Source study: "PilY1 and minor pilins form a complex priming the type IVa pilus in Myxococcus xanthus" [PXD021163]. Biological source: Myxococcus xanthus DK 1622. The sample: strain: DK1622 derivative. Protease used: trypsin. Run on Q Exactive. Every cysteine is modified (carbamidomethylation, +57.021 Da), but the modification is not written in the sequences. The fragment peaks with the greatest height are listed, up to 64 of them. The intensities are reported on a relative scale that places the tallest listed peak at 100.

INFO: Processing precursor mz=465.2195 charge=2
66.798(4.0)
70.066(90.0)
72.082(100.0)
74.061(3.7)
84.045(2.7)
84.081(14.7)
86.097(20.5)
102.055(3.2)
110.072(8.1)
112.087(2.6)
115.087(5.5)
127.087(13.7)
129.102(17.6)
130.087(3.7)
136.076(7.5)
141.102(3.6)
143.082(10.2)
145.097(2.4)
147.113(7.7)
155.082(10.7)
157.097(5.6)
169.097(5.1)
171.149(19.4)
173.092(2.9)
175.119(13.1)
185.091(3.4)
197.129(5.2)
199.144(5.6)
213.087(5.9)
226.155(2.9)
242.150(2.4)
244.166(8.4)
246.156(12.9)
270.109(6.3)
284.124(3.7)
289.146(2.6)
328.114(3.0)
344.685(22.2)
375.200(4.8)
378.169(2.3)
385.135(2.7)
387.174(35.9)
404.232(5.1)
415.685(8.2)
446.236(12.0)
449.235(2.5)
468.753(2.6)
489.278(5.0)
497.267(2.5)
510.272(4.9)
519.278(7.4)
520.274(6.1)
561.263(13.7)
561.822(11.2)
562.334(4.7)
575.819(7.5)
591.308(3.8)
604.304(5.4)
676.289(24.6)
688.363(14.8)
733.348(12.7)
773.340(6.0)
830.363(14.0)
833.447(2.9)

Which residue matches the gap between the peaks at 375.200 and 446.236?
They sit 71.036 apart, and that matches alanine (A) (residue mass 71.037).

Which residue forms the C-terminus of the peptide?
That is arginine (R).

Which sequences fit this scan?
VGPDDAEAR (prob. 0.99)

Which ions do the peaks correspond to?
72.08  immonium V
70.07  immonium P
387.17  y7++
676.29  y6
129.10  a2
830.36  y8
127.09  int. GP-CO
561.26  y5
175.12  y1
246.16  y2
446.24  y4
155.08  int. GP
415.69  y8++
270.11  int. GPD
773.34  y7
213.09  int. PD
157.10  b2
375.20  y3
185.09  int. PD-CO
102.06  immonium E
328.11  int. PDD
226.16  a3
84.05  immonium E-H2O
385.14  int. GPDD
112.09  immonium R-NH3
378.17  y7-H2O++

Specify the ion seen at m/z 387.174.
The signal at m/z 387.174 corresponds to y7++, namely the last 7 residues (PDDAEAR), charge 2+.